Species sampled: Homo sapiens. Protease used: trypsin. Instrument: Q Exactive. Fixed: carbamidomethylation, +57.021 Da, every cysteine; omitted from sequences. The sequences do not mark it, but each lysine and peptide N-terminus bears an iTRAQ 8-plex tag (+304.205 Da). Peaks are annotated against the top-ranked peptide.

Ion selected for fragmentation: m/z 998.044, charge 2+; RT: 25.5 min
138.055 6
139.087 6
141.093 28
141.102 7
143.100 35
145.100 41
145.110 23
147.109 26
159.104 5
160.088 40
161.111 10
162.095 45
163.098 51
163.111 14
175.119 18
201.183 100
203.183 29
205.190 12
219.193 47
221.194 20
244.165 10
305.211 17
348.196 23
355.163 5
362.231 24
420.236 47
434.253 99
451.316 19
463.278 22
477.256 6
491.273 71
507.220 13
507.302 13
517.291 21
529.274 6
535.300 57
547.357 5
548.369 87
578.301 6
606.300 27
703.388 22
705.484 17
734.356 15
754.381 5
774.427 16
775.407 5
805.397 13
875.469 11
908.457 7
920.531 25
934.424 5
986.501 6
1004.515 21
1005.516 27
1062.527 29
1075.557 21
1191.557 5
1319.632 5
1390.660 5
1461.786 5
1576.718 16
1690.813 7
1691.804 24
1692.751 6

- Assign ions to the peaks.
  451.32 (y1+) | 548.37 (y2+) | 920.53 (y6+) | 434.25 (b1+) | 535.30 (b2+) | 703.39 (b4+) | 774.43 (b5+) | 875.47 (b6+) | 1004.52 (b7+) | 1075.56 (b8+) | 517.29 (b2-H2O+) | 986.50 (b7-H2O+) | 507.30 (a2+) | 305.21 (cleaved tag)

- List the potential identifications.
  ETPAATEAPSSTPK
Match probability: 99%

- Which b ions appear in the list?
  b1, b2, b4, b5, b6, b7 and b8.